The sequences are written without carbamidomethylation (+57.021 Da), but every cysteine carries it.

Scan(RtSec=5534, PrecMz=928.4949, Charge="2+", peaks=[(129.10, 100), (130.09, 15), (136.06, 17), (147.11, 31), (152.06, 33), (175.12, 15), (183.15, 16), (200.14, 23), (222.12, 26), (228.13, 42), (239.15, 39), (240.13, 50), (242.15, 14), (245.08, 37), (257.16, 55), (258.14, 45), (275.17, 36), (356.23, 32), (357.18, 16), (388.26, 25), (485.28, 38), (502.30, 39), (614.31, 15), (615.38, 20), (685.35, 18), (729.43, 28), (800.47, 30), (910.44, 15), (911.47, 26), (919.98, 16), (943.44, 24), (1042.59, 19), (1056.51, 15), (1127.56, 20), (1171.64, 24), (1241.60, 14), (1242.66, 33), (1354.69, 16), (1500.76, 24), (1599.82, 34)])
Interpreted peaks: 129.10 is y1-H2O; 130.09 is y1-NH3; 147.11 is y1; 200.14 is QV-CO internal; 228.13 is QV internal; 239.15 is b2-H2O; 240.13 is b2-NH3; 242.15 is LQ internal; 257.16 is b2; 258.14 is y2-NH3; 275.17 is y2; 356.23 is b3; 357.18 is QVE internal; 388.26 is y3; 485.28 is b4; 502.30 is y4; 614.31 is b5; 615.38 is y5; 685.35 is b6; 729.43 is y6; 800.47 is y7; 919.98 is precursor-NH3^2; 943.44 is b8; 1042.59 is y9; 1056.51 is b9; 1127.56 is b10; 1171.64 is y10; 1241.60 is b11; 1242.66 is y11; 1354.69 is b12; 1500.76 is y13; 1599.82 is y14
Proposed peptide: KQVEEAEELANLNLQK, 99%
Modifications: none
Monoisotopic mass: 1854.9687 Da
Bond coverage: 14 of 15
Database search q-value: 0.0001
Protein match: Myosin-4 (unc-54, P02566)
Taxon: Caenorhabditis elegans
Neutral mass: 1854.975 Da
Order taken from the database: K1-Q2

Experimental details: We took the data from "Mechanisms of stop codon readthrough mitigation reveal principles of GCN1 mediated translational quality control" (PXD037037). Species listed for the study: Caenorhabditis elegans and Homo sapiens. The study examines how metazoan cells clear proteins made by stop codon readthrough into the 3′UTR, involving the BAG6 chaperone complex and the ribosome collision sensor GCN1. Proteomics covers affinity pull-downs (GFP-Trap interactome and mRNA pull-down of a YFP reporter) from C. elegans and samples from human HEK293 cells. Protease: trypsin. Precursors were fragmented using HCD; instrument: Q Exactive HF.